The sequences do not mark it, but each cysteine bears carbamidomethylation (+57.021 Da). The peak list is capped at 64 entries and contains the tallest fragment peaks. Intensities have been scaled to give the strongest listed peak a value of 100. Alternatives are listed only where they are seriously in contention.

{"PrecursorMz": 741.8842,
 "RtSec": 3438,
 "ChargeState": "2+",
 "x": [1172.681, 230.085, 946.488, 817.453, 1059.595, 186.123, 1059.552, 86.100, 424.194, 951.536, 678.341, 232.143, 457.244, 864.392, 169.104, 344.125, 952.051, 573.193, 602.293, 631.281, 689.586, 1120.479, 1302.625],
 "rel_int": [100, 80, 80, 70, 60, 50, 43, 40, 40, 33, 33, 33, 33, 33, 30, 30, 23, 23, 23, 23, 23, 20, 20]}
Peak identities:
| m/z | ion |
|---|---|
| 232.143 | y2 |
| 817.453 | y7 |
| 946.488 | y8 |
| 1059.552 | y9 |
| 1172.681 | y10 |
| 424.194 | b3 |
| 457.244 | y4-NH3 |
| 86.100 | L/I immonium |
Proposed peptides:
1) YM[+15.9949]LLEETILEGR (prob. 0.90)
Modifications: oxidation on M2 | Formula: C65H107N15O22S | Calculated mass: 1481.7436 Da | Mass error: +6.9 ppm | Explained intensity: 47% | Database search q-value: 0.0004

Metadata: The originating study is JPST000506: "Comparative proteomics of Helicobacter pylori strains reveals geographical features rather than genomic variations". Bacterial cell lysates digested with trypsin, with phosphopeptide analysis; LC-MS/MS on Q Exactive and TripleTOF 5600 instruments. Sample conditions: organism: Helicobacter pylori. Digestion: trypsin.